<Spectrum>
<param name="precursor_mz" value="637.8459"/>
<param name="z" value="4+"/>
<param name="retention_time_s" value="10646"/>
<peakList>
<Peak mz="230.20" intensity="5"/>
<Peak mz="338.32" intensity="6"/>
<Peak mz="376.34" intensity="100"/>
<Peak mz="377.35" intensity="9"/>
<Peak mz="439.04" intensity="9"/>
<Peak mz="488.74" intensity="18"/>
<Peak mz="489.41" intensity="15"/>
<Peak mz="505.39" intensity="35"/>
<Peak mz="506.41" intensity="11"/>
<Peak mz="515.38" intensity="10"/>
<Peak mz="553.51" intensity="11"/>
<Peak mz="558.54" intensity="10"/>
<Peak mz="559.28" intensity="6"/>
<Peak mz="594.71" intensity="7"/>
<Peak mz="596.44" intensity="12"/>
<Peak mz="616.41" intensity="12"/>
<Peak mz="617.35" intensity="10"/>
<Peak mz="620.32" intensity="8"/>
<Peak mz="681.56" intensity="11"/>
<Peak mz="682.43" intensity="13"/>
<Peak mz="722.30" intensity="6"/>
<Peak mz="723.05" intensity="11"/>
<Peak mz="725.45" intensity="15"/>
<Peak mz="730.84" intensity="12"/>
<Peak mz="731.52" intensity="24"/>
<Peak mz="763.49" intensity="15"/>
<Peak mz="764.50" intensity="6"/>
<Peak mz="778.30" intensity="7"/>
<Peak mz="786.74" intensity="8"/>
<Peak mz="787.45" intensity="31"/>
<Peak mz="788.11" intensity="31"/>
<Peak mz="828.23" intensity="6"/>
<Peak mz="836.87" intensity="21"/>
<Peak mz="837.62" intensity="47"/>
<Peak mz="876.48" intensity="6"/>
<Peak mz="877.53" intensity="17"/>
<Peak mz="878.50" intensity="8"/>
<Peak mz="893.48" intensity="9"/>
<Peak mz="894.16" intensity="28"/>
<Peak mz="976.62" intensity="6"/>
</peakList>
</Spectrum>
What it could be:
#1 [+229.1629]-SVVC[+57.0215]SDVEQQVIVIEEEK[+229.1629] [near certain, 99%]
PTMs: a TMT 6/10/11-plex tag on the N-terminus, carbamidomethylation on C4 and a TMT 6/10/11-plex tag on K18 | Molecular formula: C104[13C]8H188N24[15N]2O38S | Source protein: Probable ATP-dependent RNA helicase DDX46 (DDX46, Q7L014) | Species: Homo sapiens | Measured neutral mass: 2547.354 Da | Residues whose order the peaks leave open: S1-V3, I12-V13
Annotation: 376.34 y1; 505.39 y2; 763.49 y4; 876.48 y5; 439.04 y5²⁺; 594.71 y8²⁺; 894.16 y13²⁺; 515.38 b3; 338.32 b4²⁺; 877.53 b6; 976.62 b7; 553.51 b8²⁺; 681.56 b10²⁺; 730.84 b11²⁺; 893.48 b14²⁺; 616.41 y3-H2O; 836.87 y12²⁺ or b13²⁺; 377.35 y1 13C; 506.41 y2 13C; 764.50 y4 13C; 878.50 b6 13C

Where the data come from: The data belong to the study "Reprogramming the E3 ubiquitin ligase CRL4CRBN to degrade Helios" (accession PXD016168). In terms of species, the sample is from Homo sapiens. Conditions of this sample: run type: fraction series; strain: Jurkat; material: cells; health: T-cell acute lymphoblastic leukemia cell line; time: 4 hours; tmt channels: vehicle (DMSO) x3, ALV1 1 µM, ALV2 1 µM; fraction: 22. Digestion enzyme: trypsin. Spectra were acquired by CID fragmentation; the instrument was Orbitrap Fusion Lumos. MS2 resolution: low (0.5 m/z tolerance).